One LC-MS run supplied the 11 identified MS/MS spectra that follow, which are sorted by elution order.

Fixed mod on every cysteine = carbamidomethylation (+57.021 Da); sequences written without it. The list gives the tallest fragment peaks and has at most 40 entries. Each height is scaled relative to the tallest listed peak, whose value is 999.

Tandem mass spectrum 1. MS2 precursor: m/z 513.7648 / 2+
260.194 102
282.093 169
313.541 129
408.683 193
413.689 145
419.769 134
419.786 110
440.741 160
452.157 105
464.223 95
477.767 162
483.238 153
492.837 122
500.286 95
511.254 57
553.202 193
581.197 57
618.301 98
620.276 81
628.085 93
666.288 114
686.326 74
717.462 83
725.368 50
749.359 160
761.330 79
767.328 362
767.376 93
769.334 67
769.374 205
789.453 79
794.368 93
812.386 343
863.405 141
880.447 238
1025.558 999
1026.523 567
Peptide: TLGHENDLK (confidence 90%)
PTMs: none | Molecular formula: C43H71N13O16 | Calculated monoisotopic mass: 1025.5142 Da | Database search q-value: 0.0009
Peak annotations:
260.194 102 y2
282.093 169 n/a
313.541 129 n/a
408.683 193 n/a
413.689 145 n/a
419.769 134 n/a
419.786 110 n/a
440.741 160 n/a
452.157 105 n/a
464.223 95 n/a
477.767 162 n/a
483.238 153 n/a
492.837 122 n/a
500.286 95 n/a
511.254 57 n/a
553.202 193 n/a
581.197 57 n/a
618.301 98 y5
620.276 81 n/a
628.085 93 n/a
666.288 114 n/a
686.326 74 n/a
717.462 83 n/a
725.368 50 n/a
749.359 160 n/a
761.330 79 n/a
767.328 362 b7
767.376 93 n/a
769.334 67 n/a
769.374 205 n/a
789.453 79 n/a
794.368 93 y7-H2O
812.386 343 y7
863.405 141 b8-NH3
880.447 238 n/a
1025.558 999 n/a
1026.523 567 precursor

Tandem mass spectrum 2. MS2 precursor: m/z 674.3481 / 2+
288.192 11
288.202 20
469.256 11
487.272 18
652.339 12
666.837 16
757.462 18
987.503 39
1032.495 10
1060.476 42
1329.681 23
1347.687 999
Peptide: ASSETDRAIELR (confidence 90%)
PTMs: none | Molecular formula: C54H94N18O22 | Calculated monoisotopic mass: 1346.6790 Da | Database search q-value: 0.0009
Peak annotations:
288.192 11 n/a
288.202 20 y2
469.256 11 n/a
487.272 18 y8^2+
652.339 12 n/a
666.837 16 n/a
757.462 18 y6
987.503 39 n/a
1032.495 10 a10
1060.476 42 b10
1329.681 23 n/a
1347.687 999 precursor

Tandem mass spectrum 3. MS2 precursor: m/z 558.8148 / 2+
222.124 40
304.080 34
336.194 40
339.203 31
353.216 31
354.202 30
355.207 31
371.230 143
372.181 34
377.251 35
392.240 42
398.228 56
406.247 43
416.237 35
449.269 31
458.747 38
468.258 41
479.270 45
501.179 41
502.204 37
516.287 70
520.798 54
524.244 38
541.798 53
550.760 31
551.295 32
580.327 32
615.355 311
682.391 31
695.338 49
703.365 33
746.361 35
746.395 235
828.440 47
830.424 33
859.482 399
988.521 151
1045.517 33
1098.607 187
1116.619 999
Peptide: KEIMVNNLR (confidence 99%)
PTMs: none | Molecular formula: C47H85N15O14S | Calculated monoisotopic mass: 1115.6121 Da | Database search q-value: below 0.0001
Peak annotations:
222.124 40 n/a
304.080 34 n/a
336.194 40 n/a
339.203 31 n/a
353.216 31 b3-H2O
354.202 30 b3-NH3
355.207 31 n/a
371.230 143 b3
372.181 34 n/a
377.251 35 n/a
392.240 42 n/a
398.228 56 n/a
406.247 43 n/a
416.237 35 n/a
449.269 31 n/a
458.747 38 n/a
468.258 41 n/a
479.270 45 n/a
501.179 41 n/a
502.204 37 n/a
516.287 70 y4
520.798 54 n/a
524.244 38 n/a
541.798 53 n/a
550.760 31 n/a
551.295 32 n/a
580.327 32 n/a
615.355 311 y5
682.391 31 n/a
695.338 49 n/a
703.365 33 n/a
746.361 35 n/a
746.395 235 y6
828.440 47 n/a
830.424 33 n/a
859.482 399 y7
988.521 151 y8
1045.517 33 n/a
1098.607 187 n/a
1116.619 999 precursor

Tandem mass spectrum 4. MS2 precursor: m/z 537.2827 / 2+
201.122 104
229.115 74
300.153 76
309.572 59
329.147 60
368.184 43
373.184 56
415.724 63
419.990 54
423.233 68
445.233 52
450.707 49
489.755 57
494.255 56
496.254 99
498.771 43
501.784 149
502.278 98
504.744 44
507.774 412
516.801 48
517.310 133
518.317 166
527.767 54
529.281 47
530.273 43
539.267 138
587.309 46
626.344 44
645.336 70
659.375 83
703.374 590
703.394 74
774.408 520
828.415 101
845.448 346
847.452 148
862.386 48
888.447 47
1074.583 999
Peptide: DLAAGETQIR (confidence 90%)
PTMs: none | Molecular formula: C44H76N14O17 | Calculated monoisotopic mass: 1072.5513 Da | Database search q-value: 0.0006
Peak annotations:
201.122 104 a2
229.115 74 b2
300.153 76 b3
309.572 59 n/a
329.147 60 AAGE internal
368.184 43 n/a
373.184 56 n/a
415.724 63 n/a
419.990 54 n/a
423.233 68 y8^2+
445.233 52 n/a
450.707 49 n/a
489.755 57 n/a
494.255 56 n/a
496.254 99 n/a
498.771 43 n/a
501.784 149 n/a
502.278 98 n/a
504.744 44 n/a
507.774 412 n/a
516.801 48 n/a
517.310 133 y4
518.317 166 n/a
527.767 54 n/a
529.281 47 n/a
530.273 43 n/a
539.267 138 n/a
587.309 46 n/a
626.344 44 n/a
645.336 70 n/a
659.375 83 n/a
703.374 590 y6
703.394 74 n/a
774.408 520 y7
828.415 101 y8-NH3
845.448 346 y8
847.452 148 n/a
862.386 48 n/a
888.447 47 n/a
1074.583 999 n/a

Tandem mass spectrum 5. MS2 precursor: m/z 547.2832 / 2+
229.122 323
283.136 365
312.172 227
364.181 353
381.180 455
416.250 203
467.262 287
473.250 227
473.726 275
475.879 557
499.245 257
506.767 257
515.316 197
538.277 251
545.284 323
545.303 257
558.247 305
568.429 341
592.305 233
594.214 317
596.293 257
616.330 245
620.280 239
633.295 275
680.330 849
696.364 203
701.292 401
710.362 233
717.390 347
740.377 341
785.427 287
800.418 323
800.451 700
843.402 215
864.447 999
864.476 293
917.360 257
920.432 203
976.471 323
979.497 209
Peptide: TQALAEVSM(+15.99)K (confidence 90%)
PTMs: oxidation on M9 | Molecular formula: C45H80N12O17S | Calculated monoisotopic mass: 1092.5485 Da | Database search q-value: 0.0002
Peak annotations:
229.122 323 n/a
283.136 365 b3-H2O
312.172 227 n/a
364.181 353 n/a
381.180 455 y3
416.250 203 y4-CH4SO
467.262 287 b5-H2O
473.250 227 n/a
473.726 275 n/a
475.879 557 n/a
499.245 257 n/a
506.767 257 n/a
515.316 197 n/a
538.277 251 precursor-H2O^2+
545.284 323 n/a
545.303 257 n/a
558.247 305 n/a
568.429 341 n/a
592.305 233 n/a
594.214 317 n/a
596.293 257 b6-H2O
616.330 245 y6-CH4SO
620.280 239 n/a
633.295 275 n/a
680.330 849 y6
696.364 203 b7-NH3
701.292 401 n/a
710.362 233 n/a
717.390 347 n/a
740.377 341 n/a
785.427 287 n/a
800.418 323 b8
800.451 700 y8-CH4SO
843.402 215 n/a
864.447 999 y8
864.476 293 n/a
917.360 257 n/a
920.432 203 n/a
976.471 323 n/a
979.497 209 n/a

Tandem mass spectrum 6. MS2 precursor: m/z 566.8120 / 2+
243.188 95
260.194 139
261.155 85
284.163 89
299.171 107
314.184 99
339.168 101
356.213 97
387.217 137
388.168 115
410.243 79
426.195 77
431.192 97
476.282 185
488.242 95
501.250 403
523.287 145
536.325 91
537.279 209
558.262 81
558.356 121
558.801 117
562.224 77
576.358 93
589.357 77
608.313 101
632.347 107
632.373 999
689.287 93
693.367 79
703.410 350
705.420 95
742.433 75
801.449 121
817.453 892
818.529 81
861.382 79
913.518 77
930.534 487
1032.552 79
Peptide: AMINAGVTTVR (confidence 99%)
PTMs: none | Molecular formula: C47H85N15O15S | Calculated monoisotopic mass: 1131.6070 Da | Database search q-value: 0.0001
Peak annotations:
243.188 95 n/a
260.194 139 n/a
261.155 85 n/a
284.163 89 n/a
299.171 107 INA internal
314.184 99 n/a
339.168 101 n/a
356.213 97 n/a
387.217 137 n/a
388.168 115 n/a
410.243 79 n/a
426.195 77 n/a
431.192 97 n/a
476.282 185 y4
488.242 95 n/a
501.250 403 b5
523.287 145 n/a
536.325 91 n/a
537.279 209 n/a
558.262 81 n/a
558.356 121 n/a
558.801 117 n/a
562.224 77 n/a
576.358 93 n/a
589.357 77 n/a
608.313 101 n/a
632.347 107 n/a
632.373 999 y6
689.287 93 n/a
693.367 79 n/a
703.410 350 y7
705.420 95 n/a
742.433 75 n/a
801.449 121 n/a
817.453 892 y8
818.529 81 n/a
861.382 79 n/a
913.518 77 y9-NH3
930.534 487 y9
1032.552 79 n/a

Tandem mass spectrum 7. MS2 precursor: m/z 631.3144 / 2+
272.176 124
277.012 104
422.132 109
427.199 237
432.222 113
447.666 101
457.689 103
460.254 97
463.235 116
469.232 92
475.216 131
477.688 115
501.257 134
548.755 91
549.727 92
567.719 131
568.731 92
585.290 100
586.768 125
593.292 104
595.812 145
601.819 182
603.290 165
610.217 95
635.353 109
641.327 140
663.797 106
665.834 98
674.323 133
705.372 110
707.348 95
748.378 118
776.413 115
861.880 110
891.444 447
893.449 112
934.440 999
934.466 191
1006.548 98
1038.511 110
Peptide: DVLPYAQAGDGR (confidence 90%)
PTMs: none | Molecular formula: C54H84N16O19 | Calculated monoisotopic mass: 1260.6099 Da | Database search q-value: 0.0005
Peak annotations:
272.176 124 n/a
277.012 104 n/a
422.132 109 n/a
427.199 237 n/a
432.222 113 n/a
447.666 101 n/a
457.689 103 n/a
460.254 97 n/a
463.235 116 n/a
469.232 92 n/a
475.216 131 n/a
477.688 115 n/a
501.257 134 n/a
548.755 91 n/a
549.727 92 n/a
567.719 131 n/a
568.731 92 n/a
585.290 100 n/a
586.768 125 n/a
593.292 104 n/a
595.812 145 n/a
601.819 182 n/a
603.290 165 y6
610.217 95 n/a
635.353 109 n/a
641.327 140 b6-H2O
663.797 106 n/a
665.834 98 n/a
674.323 133 y7
705.372 110 n/a
707.348 95 n/a
748.378 118 n/a
776.413 115 n/a
861.880 110 n/a
891.444 447 n/a
893.449 112 n/a
934.440 999 y9
934.466 191 n/a
1006.548 98 n/a
1038.511 110 n/a

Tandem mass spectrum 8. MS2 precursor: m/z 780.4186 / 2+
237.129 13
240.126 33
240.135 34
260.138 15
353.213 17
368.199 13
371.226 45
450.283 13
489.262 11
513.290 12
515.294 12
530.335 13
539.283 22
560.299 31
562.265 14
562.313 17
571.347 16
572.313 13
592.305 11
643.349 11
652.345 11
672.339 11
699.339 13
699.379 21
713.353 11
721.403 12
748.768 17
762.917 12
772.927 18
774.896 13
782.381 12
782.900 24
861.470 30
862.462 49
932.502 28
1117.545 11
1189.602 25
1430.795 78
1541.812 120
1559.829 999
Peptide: EKIGEAASTLAAEAAK (confidence 90%)
PTMs: none | Molecular formula: C66H114N18O25 | Calculated monoisotopic mass: 1558.8203 Da | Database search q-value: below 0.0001
Peak annotations:
237.129 13 n/a
240.126 33 n/a
240.135 34 b2-H2O
260.138 15 n/a
353.213 17 b3-H2O
368.199 13 n/a
371.226 45 b3
450.283 13 n/a
489.262 11 y5
513.290 12 n/a
515.294 12 n/a
530.335 13 n/a
539.283 22 b5-H2O
560.299 31 y6
562.265 14 n/a
562.313 17 n/a
571.347 16 n/a
572.313 13 n/a
592.305 11 n/a
643.349 11 n/a
652.345 11 n/a
672.339 11 n/a
699.339 13 n/a
699.379 21 b7
713.353 11 n/a
721.403 12 n/a
748.768 17 n/a
762.917 12 n/a
772.927 18 n/a
774.896 13 n/a
782.381 12 n/a
782.900 24 n/a
861.470 30 y9
862.462 49 n/a
932.502 28 y10
1117.545 11 n/a
1189.602 25 y13
1430.795 78 y15
1541.812 120 n/a
1559.829 999 precursor

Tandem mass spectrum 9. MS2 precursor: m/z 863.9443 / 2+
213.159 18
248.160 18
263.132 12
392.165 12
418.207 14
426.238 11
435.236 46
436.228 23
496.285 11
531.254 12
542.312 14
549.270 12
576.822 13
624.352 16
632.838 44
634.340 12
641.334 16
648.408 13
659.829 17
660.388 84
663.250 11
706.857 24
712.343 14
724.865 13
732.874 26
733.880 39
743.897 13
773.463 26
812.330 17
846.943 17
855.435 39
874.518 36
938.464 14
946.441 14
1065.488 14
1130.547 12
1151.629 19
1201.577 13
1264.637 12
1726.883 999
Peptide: YVAENFETLPKPYR (confidence 90%)
PTMs: none | Molecular formula: C81H119N19O23 | Calculated monoisotopic mass: 1725.8726 Da | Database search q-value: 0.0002
Peak annotations:
213.159 18 n/a
248.160 18 n/a
263.132 12 n/a
392.165 12 n/a
418.207 14 y3-NH3
426.238 11 n/a
435.236 46 y3
436.228 23 n/a
496.285 11 n/a
531.254 12 n/a
542.312 14 n/a
549.270 12 n/a
576.822 13 n/a
624.352 16 n/a
632.838 44 y10^2+
634.340 12 n/a
641.334 16 n/a
648.408 13 n/a
659.829 17 n/a
660.388 84 y5
663.250 11 n/a
706.857 24 n/a
712.343 14 n/a
724.865 13 n/a
732.874 26 y12^2+
733.880 39 n/a
743.897 13 n/a
773.463 26 y6
812.330 17 n/a
846.943 17 n/a
855.435 39 precursor-NH3^2+
874.518 36 y7
938.464 14 n/a
946.441 14 n/a
1065.488 14 n/a
1130.547 12 n/a
1151.629 19 n/a
1201.577 13 n/a
1264.637 12 n/a
1726.883 999 precursor

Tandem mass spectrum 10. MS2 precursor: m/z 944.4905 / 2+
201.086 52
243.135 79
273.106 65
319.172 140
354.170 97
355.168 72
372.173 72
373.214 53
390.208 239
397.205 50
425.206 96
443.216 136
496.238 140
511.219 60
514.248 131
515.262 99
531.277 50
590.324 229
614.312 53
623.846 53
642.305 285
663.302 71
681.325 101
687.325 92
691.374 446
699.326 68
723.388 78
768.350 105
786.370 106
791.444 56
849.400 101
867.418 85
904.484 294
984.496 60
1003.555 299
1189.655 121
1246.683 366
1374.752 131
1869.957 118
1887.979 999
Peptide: ELEAAQGSVVNVTSIAGSR (confidence 99%)
PTMs: none | Molecular formula: C78H134N24O30 | Calculated monoisotopic mass: 1886.9698 Da | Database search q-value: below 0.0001
Peak annotations:
201.086 52 EA internal
243.135 79 b2
273.106 65 n/a
319.172 140 y3
354.170 97 b3-H2O
355.168 72 n/a
372.173 72 b3
373.214 53 n/a
390.208 239 y4
397.205 50 n/a
425.206 96 b4-H2O
443.216 136 b4
496.238 140 b5-H2O
511.219 60 n/a
514.248 131 b5
515.262 99 n/a
531.277 50 n/a
590.324 229 y6
614.312 53 a6
623.846 53 y13^2+
642.305 285 b6
663.302 71 n/a
681.325 101 b7-H2O
687.325 92 n/a
691.374 446 y7
699.326 68 b7
723.388 78 y15^2+
768.350 105 b8-H2O
786.370 106 b8
791.444 56 n/a
849.400 101 n/a
867.418 85 b9-H2O
904.484 294 y9
984.496 60 b10
1003.555 299 y10
1189.655 121 y12
1246.683 366 y13
1374.752 131 y14
1869.957 118 n/a
1887.979 999 precursor

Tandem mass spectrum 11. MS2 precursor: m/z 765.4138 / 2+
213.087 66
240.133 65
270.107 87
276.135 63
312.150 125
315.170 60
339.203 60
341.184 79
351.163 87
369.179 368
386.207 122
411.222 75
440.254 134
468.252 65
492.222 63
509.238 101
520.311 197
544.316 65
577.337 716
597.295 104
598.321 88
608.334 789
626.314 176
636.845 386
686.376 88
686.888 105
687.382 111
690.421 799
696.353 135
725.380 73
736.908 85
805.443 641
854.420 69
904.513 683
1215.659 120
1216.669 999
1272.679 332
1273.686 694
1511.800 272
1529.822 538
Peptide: GTVGPDVVDIGPLYK (confidence 99%)
PTMs: none | Molecular formula: C70H112N16O22 | Calculated monoisotopic mass: 1528.8137 Da | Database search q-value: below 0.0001
Peak annotations:
213.087 66 PD internal
240.133 65 b3-H2O
270.107 87 GPD internal
276.135 63 n/a
312.150 125 n/a
315.170 60 b4
339.203 60 n/a
341.184 79 n/a
351.163 87 n/a
369.179 368 VGPD internal
386.207 122 n/a
411.222 75 PDVV internal
440.254 134 n/a
468.252 65 n/a
492.222 63 n/a
509.238 101 b6-H2O
520.311 197 y4
544.316 65 n/a
577.337 716 y5
597.295 104 n/a
598.321 88 a7
608.334 789 y11^2+
626.314 176 b7
636.845 386 y12^2+
686.376 88 y13^2+
686.888 105 n/a
687.382 111 n/a
690.421 799 y6
696.353 135 n/a
725.380 73 b8
736.908 85 y14^2+
805.443 641 y7
854.420 69 n/a
904.513 683 y8
1215.659 120 y11
1216.669 999 n/a
1272.679 332 y12
1273.686 694 n/a
1511.800 272 n/a
1529.822 538 precursor

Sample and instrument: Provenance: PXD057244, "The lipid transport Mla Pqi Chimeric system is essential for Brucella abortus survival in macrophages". Source species: Brucella abortus. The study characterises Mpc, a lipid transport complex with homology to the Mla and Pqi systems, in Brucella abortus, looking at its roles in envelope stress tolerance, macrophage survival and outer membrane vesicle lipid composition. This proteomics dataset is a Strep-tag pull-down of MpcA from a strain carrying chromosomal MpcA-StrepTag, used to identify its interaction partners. Sample conditions: material: cell lysate; extract: Strep-tag affinity pull-down of MpcA (MagStrep XT beads). The enzyme used for digestion was trypsin. Source instrument: timsTOF Pro.